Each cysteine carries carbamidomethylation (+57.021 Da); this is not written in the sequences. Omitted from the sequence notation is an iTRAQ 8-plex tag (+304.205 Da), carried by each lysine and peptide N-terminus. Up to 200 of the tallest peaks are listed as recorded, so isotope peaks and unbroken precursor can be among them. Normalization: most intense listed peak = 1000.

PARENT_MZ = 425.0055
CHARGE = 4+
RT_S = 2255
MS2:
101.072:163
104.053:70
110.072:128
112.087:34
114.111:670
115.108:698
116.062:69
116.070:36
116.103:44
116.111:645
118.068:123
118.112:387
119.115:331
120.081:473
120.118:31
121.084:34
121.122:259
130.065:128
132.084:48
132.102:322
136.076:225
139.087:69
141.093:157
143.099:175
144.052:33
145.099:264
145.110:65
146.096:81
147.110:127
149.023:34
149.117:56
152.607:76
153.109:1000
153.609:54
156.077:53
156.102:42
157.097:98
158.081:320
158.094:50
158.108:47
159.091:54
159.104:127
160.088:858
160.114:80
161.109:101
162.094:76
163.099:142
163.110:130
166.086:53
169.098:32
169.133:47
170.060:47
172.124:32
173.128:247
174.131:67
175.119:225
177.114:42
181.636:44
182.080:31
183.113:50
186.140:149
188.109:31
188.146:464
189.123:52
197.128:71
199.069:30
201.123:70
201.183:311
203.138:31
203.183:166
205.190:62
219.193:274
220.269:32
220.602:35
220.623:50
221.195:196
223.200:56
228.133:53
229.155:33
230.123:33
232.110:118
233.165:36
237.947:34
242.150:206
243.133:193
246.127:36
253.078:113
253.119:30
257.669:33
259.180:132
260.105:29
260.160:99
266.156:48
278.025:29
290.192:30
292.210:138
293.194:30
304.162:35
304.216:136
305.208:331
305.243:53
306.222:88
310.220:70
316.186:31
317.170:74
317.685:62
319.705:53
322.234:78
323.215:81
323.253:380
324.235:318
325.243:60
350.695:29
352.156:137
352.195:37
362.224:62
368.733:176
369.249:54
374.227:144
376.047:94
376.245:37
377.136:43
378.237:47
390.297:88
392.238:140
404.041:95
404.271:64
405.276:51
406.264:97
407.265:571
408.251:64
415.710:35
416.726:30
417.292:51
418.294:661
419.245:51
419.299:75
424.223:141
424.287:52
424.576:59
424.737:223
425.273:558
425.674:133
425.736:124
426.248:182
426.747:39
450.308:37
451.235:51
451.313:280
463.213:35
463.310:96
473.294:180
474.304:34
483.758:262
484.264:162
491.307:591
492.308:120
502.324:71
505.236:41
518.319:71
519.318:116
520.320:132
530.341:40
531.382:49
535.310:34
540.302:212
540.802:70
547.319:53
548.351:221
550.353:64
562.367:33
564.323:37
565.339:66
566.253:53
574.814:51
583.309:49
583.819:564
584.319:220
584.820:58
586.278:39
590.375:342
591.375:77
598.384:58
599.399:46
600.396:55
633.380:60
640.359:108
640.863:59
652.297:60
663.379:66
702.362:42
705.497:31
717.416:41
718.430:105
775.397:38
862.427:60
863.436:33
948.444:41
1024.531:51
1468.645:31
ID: LLSLDDEKR - 90%
Mass error: -3.0 ppm | Backbone bonds with an ion: 7 of 8 | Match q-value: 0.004 | Source protein: F-box protein-like protein (C7M84_010152, A0A3R7M4A6) | Location: 83-91 | Protein's organism: Penaeus vannamei | Order not shown by the fragments: none
What each peak is: 175.12 y1+, 304.22 y2++, 368.73 y3++, 483.76 y5++, 540.30 y6++, 583.82 y7++, 640.36 y8++, 418.29 b1+, 531.38 b2+, 158.09 y1-NH3+, 574.81 y7-H2O++, 600.40 b3-H2O+, 390.30 a1+, 112.09 Imm-R-NH3, 114.11 reporter, 115.11 reporter, 116.10 reporter, 116.11 reporter, 118.11 reporter, 119.12 reporter, 120.12 reporter, 121.12 reporter, 419.30 b1+ isotope, 540.80 y6++ isotope, 584.32 y7++ isotope, 584.82 y7++ 2nd isotope, 640.86 y8++ isotope

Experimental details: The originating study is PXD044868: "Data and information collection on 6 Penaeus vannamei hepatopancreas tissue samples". The sample was prepared from Penaeus vannamei. Hepatopancreas protein extraction, iTRAQ labelling of pooled subgroups (3 per group), LC-MS/MS on a Q Exactive HF. Experimental condition: material: hepatopancreas; treatment: white spot syndrome virus infection; time: 12 h post infection. The peptides come from proteins digested with trypsin. Instrument used: Q Exactive HF.